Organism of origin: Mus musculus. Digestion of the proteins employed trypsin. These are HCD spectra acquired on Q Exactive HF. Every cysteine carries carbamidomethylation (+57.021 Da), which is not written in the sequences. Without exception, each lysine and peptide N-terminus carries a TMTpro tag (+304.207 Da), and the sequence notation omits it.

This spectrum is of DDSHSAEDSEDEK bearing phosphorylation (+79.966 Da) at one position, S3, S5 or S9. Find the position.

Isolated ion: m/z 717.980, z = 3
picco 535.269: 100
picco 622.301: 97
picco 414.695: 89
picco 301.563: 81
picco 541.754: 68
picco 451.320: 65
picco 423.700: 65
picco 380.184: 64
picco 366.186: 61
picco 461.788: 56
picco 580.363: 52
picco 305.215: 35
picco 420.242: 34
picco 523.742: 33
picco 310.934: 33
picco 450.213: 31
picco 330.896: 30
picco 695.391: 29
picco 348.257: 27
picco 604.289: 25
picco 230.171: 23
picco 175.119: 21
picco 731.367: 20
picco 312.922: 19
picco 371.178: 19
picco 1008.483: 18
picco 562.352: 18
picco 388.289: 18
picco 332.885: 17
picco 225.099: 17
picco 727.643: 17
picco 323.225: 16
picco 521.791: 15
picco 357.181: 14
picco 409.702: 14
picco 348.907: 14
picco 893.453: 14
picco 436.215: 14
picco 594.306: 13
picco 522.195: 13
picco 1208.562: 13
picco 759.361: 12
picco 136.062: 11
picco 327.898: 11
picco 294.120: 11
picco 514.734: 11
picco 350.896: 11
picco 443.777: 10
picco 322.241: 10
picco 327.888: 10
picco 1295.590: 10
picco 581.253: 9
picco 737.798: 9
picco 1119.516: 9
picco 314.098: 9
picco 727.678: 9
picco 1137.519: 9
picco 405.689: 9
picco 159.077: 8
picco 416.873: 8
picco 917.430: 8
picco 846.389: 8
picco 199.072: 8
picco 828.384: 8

Modification site S9, peptide DDSHSAEDS(+79.97)EDEK. b(5)++ at 423.700, b(7)++ at 523.742 and b(8)++ at 581.253 can be matched with the modification on S9, but not with it on S5. b(4)++ at 380.184, b(5)++ at 423.700 and b(3) at 622.301: consistent with S9, not with S3.

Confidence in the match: very strong, 99%
Annotated peaks:
mz,ion
159.077,internal SA
225.099,internal SH
305.215,cleaved tag
371.178,b(4)-H2O++
380.184,b(4)++
414.695,b(5)-H2O++
420.242,b(1)
423.700,b(5)++
450.213,b(6)-H2O++
451.320,y(1)
514.734,b(7)-H2O++
523.742,b(7)++
535.269,b(2)
562.352,y(2)-H2O
580.363,y(2)
581.253,b(8)++
594.306,a(3)
604.289,b(3)-H2O
622.301,b(3)
695.391,y(3)
731.367,a(4)
737.798,b(11)-H3PO4++
759.361,b(4)
828.384,b(5)-H2O
846.389,b(5)
893.453,y(5)-H3PO4
917.430,b(6)
1008.483,y(6)-H3PO4
1137.519,y(7)-H3PO4
1208.562,y(8)-H3PO4
1295.590,y(9)-H3PO4